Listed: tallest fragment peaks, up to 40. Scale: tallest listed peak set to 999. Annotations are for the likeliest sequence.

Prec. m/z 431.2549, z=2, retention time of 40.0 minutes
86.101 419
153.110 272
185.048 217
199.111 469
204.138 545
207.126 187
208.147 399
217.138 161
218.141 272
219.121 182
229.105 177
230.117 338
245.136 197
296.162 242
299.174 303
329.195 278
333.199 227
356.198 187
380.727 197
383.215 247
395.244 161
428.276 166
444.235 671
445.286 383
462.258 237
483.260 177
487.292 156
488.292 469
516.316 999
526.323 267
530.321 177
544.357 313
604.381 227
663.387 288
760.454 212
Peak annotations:
mz,ion
204.138,y2 +GK
445.286,y4 +QI
516.316,y5 +A
663.387,y6 +F
760.454,y7 +P
380.727,y7²⁺
199.111,b2 +TP
299.174,int(QIG)
444.235,int(PFAQ)
86.101,immonium L/I
Candidate: TPFAQIGK, firm, 99%
Modifications: none
Calculated mass: 860.4756 Da
Precursor error: +22.8 ppm
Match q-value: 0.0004
Precursor neutral mass: 860.495 Da
Residues whose order the peaks leave open: Q5-I6, G7-K8

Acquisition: Sample details: organism: Leptospira biflexa; strain: serovar Patoc strain Patoc 1 (Paris); fraction: gel section 9. Digestion: trypsin. Instrument = Q Exactive.